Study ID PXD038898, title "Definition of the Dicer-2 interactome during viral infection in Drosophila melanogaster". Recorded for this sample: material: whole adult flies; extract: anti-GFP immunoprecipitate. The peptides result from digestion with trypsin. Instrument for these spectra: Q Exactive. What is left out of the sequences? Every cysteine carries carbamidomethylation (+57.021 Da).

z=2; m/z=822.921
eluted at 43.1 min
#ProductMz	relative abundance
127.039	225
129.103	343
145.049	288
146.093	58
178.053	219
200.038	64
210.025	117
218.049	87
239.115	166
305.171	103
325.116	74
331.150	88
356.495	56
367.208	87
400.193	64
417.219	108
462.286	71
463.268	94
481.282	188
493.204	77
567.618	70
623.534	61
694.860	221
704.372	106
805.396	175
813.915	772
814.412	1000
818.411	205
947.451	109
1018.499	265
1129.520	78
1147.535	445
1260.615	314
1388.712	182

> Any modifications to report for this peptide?
No, none to report.

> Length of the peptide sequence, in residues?
A total of 14 residues.

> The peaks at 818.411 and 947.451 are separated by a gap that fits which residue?
That is a gap of 129.040, so it matches glutamate (E) (residue mass 129.043).

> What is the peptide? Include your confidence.
* QQKLEAENSSLNQR (prob. 0.99)

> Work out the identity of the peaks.
mz,ion
417.219,y3 +NQR
704.372,y6 +SSL
818.411,y7 +N
947.451,y8 +E
1018.499,y9 +A
1147.535,y10 +E
1260.615,y11 +L
1388.712,y12 +K
694.860,y12++
400.193,y3-NH3
1129.520,y10-H2O
239.115,b2-H2O
367.208,b3-H2O
481.282,b4-NH3
813.915,parent-H2O++
814.412,parent-NH3++